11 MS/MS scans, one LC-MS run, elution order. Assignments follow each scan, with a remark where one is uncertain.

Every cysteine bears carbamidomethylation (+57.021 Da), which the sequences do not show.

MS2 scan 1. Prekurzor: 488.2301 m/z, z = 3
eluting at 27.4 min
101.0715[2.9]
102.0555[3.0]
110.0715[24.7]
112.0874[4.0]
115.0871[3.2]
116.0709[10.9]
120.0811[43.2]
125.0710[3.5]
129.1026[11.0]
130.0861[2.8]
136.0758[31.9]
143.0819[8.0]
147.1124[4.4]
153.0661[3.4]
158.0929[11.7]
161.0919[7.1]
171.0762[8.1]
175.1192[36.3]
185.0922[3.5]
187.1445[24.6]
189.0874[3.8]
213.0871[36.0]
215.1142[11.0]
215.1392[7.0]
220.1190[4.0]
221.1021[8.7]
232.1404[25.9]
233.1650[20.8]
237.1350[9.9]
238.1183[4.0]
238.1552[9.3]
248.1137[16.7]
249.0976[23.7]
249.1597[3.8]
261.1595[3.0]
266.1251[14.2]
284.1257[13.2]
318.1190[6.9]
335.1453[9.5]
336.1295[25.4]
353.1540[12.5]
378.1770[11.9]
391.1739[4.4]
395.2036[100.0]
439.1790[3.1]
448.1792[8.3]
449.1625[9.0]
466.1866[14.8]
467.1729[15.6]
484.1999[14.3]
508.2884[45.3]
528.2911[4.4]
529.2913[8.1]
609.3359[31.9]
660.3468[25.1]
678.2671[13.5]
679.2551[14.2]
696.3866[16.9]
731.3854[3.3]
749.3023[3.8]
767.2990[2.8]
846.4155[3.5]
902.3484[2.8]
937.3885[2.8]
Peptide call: QHSMPDASTIYGR (very strong)
Monoisotopic mass: 1461.6671 Da; Bond coverage: 8 of 12
Fragment annotation: 101.0715 (a1); 110.0715 (imm H); 112.0874 (imm R-NH3); 136.0758 (imm Y); 158.0929 (y1-NH3); 161.0919 (internal ST-CO); 171.0762 (internal ST-H2O); 175.1192 (y1); 185.0922 (internal PD-CO); 187.1445 (internal TI-CO); 189.0874 (internal ST); 213.0871 (internal PD); 215.1142 (y2-NH3); 215.1392 (internal TI); 232.1404 (y2); 248.1137 (b2-H2O); 249.0976 (b2-NH3); 266.1251 (b2); 284.1257 (internal PDA); 335.1453 (b3-H2O); 336.1295 (b3-NH3); 353.1540 (b3); 378.1770 (y3-NH3); 395.2036 (y3); 466.1866 (b4-H2O); 467.1729 (b4-NH3); 484.1999 (b4); 508.2884 (y4); 609.3359 (y5); 678.2671 (b6-H2O); 679.2551 (b6-NH3); 749.3023 (b7-H2O); 937.3885 (b9-H2O)

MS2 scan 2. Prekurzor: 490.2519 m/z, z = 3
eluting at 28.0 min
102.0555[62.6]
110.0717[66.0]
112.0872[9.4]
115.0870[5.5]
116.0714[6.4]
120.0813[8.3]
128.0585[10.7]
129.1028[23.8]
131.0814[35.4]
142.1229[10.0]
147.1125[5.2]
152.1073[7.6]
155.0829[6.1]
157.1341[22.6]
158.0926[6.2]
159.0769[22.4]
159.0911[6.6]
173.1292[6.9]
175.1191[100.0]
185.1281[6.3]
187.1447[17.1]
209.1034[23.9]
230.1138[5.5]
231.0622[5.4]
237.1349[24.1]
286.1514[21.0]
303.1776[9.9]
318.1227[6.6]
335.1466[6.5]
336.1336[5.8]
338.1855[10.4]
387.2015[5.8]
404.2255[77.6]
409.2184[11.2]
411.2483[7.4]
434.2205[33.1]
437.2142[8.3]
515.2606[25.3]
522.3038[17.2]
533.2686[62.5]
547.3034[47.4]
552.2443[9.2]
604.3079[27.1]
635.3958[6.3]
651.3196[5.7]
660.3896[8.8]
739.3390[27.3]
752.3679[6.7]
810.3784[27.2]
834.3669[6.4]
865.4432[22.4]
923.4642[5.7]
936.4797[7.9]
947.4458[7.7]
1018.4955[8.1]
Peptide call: LTVHALDDAETQR (very strong)
Monoisotopic mass: 1467.7318 Da; Bond coverage: 7 of 12
Fragment annotation: 102.0555 (imm E); 110.0717 (imm H); 112.0872 (imm R-NH3); 157.1341 (internal AL-CO); 158.0926 (y1-NH3); 175.1191 (y1); 185.1281 (internal AL); 187.1447 (a2); 209.1034 (internal HA); 230.1138 (internal TQ); 231.0622 (internal DD); 237.1349 (internal VH); 286.1514 (y2-NH3); 303.1776 (y2); 338.1855 (internal TVH); 387.2015 (y3-NH3); 404.2255 (y3); 409.2184 (internal TVHA); 437.2142 (internal HALD); 515.2606 (y4-H2O); 522.3038 (b5); 533.2686 (y4); 604.3079 (y5); 834.3669 (y7); 865.4432 (b8); 936.4797 (b9); 947.4458 (y8)

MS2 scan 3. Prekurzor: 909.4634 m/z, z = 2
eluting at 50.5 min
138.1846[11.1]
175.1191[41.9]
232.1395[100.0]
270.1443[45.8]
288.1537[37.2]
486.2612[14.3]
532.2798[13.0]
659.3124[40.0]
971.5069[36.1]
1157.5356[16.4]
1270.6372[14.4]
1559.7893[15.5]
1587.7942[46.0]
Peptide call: SSLMLLSDGVRPSNEGR (strong)
Monoisotopic mass: 1816.9101 Da; Bond coverage: 6 of 16
Fragment annotation: 175.1191 (y1); 232.1395 (y2); 270.1443 (b3-H2O); 288.1537 (b3); 486.2612 (y9++); 532.2798 (b5); 659.3124 (y6); 971.5069 (y9)

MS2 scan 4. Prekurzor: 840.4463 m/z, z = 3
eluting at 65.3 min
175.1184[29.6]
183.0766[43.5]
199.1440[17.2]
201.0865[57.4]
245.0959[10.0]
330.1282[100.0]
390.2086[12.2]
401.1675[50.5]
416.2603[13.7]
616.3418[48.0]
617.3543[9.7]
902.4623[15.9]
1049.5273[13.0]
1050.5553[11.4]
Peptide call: (ac)-SAEAQPEVIVRPVRDVDAEALGR (strong)
Monoisotopic mass: 2518.3140 Da; Bond coverage: 6 of 22
Fragment annotation: 175.1184 (y1); 183.0766 (b2-H2O); 201.0865 (b2); 330.1282 (b3); 401.1675 (b4); 416.2603 (y4); 616.3418 (y6)

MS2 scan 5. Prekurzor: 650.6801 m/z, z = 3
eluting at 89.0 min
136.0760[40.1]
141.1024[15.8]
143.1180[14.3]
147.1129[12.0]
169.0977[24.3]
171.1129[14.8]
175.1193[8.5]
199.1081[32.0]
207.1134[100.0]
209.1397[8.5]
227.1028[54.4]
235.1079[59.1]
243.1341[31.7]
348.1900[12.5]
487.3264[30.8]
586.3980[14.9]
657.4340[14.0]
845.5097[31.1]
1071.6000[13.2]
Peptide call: SFLEYAPAPESTAVLNLK (strong)
Monoisotopic mass: 1949.0146 Da; Bond coverage: 8 of 17
Fragment annotation: 136.0760 (imm Y); 141.1024 (internal AP-CO); 143.1180 (internal AV-CO); 147.1129 (y1); 169.0977 (internal AP); 171.1129 (internal AV); 199.1081 (internal PE-CO); 207.1134 (a2); 227.1028 (internal PE); 235.1079 (b2); 243.1341 (internal LE); 348.1900 (b3); 487.3264 (y4); 586.3980 (y5); 657.4340 (y6); 845.5097 (y8); 1071.6000 (y10)

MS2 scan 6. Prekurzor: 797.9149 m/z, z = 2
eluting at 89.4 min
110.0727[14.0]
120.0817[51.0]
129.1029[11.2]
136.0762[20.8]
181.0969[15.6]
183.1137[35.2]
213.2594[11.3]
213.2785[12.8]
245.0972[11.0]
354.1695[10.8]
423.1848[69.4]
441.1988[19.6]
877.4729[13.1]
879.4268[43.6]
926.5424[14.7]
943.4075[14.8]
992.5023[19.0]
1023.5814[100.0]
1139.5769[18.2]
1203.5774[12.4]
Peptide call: (pyro)-QELSMPPAIEAAQVK (strong)
Monoisotopic mass: 1593.8072 Da; Bond coverage: 4 of 14
Fragment annotation: 129.1029 (y1-H2O); 354.1695 (b3); 423.1848 (b4-H2O); 441.1988 (b4); 926.5424 (y9); 1023.5814 (y10); 1203.5774 (b12-H2O)

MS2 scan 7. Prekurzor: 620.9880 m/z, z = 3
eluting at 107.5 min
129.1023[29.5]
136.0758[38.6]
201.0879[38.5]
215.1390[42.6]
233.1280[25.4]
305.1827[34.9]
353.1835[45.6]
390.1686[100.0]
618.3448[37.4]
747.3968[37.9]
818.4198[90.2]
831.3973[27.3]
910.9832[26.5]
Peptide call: ELQAPYELVAEIAETGK (strong)
Monoisotopic mass: 1859.9517 Da; Bond coverage: 5 of 16
Fragment annotation: 129.1023 (y1-H2O); 136.0758 (imm Y); 201.0879 (internal AE); 215.1390 (a2); 305.1827 (y3); 353.1835 (b3-H2O); 390.1686 (internal PYE); 618.3448 (y6); 747.3968 (y7); 818.4198 (y8); 831.3973 (b7)

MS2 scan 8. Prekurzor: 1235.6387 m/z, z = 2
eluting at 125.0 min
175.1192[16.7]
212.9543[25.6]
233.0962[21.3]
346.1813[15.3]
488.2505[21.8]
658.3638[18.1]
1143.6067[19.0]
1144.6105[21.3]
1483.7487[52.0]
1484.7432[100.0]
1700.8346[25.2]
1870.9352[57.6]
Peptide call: TMLAALGLDTPGADGALSPVEALMR (strong)
Monoisotopic mass: 2469.2607 Da; Bond coverage: 7 of 24
Fragment annotation: 175.1192 (y1); 233.0962 (b2); 346.1813 (b3); 488.2505 (b5); 658.3638 (b7); 1143.6067 (y11); 1144.6105 (y11 iso1); 1483.7487 (y15)

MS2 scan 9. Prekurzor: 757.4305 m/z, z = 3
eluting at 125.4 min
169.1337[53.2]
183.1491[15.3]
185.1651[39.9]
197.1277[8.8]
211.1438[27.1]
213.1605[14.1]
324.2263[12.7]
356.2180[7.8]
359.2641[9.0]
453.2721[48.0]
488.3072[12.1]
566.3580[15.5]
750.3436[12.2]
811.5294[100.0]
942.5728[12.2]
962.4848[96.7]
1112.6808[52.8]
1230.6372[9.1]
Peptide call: LVGFHFFNPVAVMPLIEIVK (strong)
Monoisotopic mass: 2269.2697 Da; Bond coverage: 7 of 19
Fragment annotation: 169.1337 (internal PV-CO); 183.1491 (internal PL-CO); 185.1651 (a2); 197.1277 (internal PV); 211.1438 (internal PL); 213.1605 (b2); 324.2263 (internal PLI); 356.2180 (internal LIE); 359.2641 (y3); 453.2721 (internal PLIE); 488.3072 (y4); 566.3580 (internal PLIEI); 811.5294 (y7); 942.5728 (y8); 962.4848 (b8); 1112.6808 (y10)

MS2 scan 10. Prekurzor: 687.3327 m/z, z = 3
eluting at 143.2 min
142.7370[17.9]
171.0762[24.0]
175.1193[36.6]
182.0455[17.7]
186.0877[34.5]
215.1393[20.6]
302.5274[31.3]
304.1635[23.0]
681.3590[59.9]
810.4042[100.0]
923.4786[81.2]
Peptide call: DMAM(ox)QFLGQVLEYTLER (weak); DM(ox)AMQFLGQVLEYTLER (weak)
Fragment annotation (best match): 175.1193 (y1); 186.0877 (internal GQ); 215.1393 (internal TL); 304.1635 (y2); 681.3590 (y5); 810.4042 (y6); 923.4786 (y7)

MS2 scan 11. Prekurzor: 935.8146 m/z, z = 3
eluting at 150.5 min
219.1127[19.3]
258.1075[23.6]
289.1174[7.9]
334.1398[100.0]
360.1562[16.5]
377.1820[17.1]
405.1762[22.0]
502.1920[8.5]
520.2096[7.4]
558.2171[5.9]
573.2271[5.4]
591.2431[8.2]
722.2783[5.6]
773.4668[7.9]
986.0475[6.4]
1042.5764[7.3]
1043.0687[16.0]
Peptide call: GEFADAMLDEIATALAGAERPFLLAGR (strong)
Monoisotopic mass: 2804.4167 Da; Bond coverage: 7 of 26
Fragment annotation: 219.1127 (internal FA); 258.1075 (internal ADA); 334.1398 (b3); 360.1562 (internal MLD); 377.1820 (a4); 405.1762 (b4); 502.1920 (b5-H2O); 520.2096 (b5); 573.2271 (b6-H2O); 591.2431 (b6); 722.2783 (b7); 773.4668 (y7); 986.0475 (y19++); 1042.5764 (y20++)

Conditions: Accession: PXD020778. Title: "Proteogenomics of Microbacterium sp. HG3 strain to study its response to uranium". Origin (species): Microbacterium sp. The sample: strain: HG3. The protein sample was treated with trypsin for digestion. Recorded on Q Exactive HF.